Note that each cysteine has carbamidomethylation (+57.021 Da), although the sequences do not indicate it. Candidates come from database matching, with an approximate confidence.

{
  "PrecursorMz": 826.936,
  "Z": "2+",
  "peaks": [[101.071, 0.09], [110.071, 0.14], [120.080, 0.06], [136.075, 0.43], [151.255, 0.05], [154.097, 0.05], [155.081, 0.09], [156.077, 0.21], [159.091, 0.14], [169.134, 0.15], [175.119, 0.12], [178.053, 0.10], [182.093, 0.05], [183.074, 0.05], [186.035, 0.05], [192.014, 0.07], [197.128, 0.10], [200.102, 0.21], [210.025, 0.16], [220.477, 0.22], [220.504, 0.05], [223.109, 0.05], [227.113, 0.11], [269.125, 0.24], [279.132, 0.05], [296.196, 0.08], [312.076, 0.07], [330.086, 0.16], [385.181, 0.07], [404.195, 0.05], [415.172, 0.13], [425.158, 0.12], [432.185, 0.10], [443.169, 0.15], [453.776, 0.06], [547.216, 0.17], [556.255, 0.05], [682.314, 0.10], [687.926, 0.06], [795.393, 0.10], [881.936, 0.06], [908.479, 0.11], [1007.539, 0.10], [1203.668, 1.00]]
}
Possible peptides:
  QASYPVVILQSEYR, 99%
PTMs: none; Calculated monoisotopic mass: 1651.8570 Da; Intensity explained: 52%; Bond coverage: 7 of 13; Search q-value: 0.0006; Precursor neutral mass: 1651.857 Da
Interpreted peaks:
- 1203.67: y10
- 136.08: Y immonium
- 269.13: b3-H2O
- 200.10: b2
- 169.13: internal PV-CO
- 175.12: y1
- 908.48: y7
- 1007.54: y8
- 197.13: internal PV
- 795.39: y6
- 682.31: y5
- 432.19: b4-H2O
- 101.07: a1
- 296.20: internal PVV
- 183.07: b2-NH3
- 182.09: b2-H2O

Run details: Proteins were cut into peptides with trypsin. MS/MS acquired on Orbitrap Fusion. Note that fragments of known charge are reported as if singly charged.